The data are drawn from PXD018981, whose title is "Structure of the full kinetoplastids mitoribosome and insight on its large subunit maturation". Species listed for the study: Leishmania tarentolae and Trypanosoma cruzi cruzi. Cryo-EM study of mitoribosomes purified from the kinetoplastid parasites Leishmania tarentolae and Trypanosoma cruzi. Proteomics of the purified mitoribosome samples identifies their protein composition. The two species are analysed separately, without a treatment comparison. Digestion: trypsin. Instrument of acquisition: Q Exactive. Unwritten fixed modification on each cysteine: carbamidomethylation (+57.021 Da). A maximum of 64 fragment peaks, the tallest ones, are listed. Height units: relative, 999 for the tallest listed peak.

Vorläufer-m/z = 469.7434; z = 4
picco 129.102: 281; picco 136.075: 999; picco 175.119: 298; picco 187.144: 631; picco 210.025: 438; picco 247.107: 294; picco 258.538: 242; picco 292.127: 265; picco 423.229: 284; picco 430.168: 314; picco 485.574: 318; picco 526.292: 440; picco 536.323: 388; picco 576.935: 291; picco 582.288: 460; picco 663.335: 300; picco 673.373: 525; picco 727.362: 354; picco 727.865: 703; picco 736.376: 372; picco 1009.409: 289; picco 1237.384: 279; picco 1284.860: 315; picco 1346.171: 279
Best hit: IQYQEYHLQHLFTR (prob. 0.90)
Mass error: +0.9 ppm; Matched intensity: 56%; Bonds covered: 6 of 13; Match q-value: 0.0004; Neutral mass: 1874.944 Da; Order not shown by the fragments: I1-Y3, Q4-Y6, H7-Q9, F12-T13
Fragment ions:
136.075  Imm-Y
175.119  y1
292.127  int. QY
423.229  y3
430.168  int. EYH
526.292  y8++
536.323  y4
663.335  y10-H2O++
673.373  y5
727.362  b11++
727.865  y11-NH3++
736.376  y11++